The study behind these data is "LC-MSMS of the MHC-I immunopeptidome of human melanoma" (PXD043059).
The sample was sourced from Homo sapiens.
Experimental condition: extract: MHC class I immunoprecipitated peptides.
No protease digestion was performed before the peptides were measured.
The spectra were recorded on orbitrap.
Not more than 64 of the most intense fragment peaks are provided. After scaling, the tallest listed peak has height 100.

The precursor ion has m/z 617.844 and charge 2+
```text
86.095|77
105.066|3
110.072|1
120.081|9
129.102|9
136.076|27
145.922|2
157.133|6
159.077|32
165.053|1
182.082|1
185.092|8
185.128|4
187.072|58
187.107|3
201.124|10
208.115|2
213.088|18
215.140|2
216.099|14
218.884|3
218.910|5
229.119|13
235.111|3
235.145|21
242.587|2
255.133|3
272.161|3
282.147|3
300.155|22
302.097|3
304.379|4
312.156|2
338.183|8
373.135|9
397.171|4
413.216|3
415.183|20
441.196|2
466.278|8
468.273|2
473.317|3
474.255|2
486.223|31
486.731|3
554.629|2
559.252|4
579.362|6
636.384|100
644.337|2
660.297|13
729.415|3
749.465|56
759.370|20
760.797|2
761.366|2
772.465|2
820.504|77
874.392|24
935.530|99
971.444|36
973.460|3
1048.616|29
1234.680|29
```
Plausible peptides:
1. DALDALGLKRY, almost certain
Modified residues: none
Formula: C55H91N15O17
Cleavages seen: 9 of 10
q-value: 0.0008
Protein's organism: Homo sapiens
Measured neutral mass: 1233.673 Da
Order not shown by the fragments: D1-A2
Interpreted peaks: 636.38 [y5]; 935.53 [y8]; 820.50 [y7]; 86.10 [imm. L/I]; 187.07 [b2]; 749.47 [y6]; 159.08 [a2]; 486.22 [b5]; 1234.68 [p]; 1048.62 [y9]; 136.08 [imm. Y]; 300.16 [b3]; 415.18 [b4]; 229.12 [internal LD]; 201.12 [internal LD-CO]; 466.28 [y3]; 338.18 [y2]; 579.36 [y4]; 157.13 [internal AL-CO]; 397.17 [b4-H2O]; 185.13 [internal AL]; 282.15 [b3-H2O]; 272.16 [a3]; 468.27 [y8 2+]; 182.08 [y1]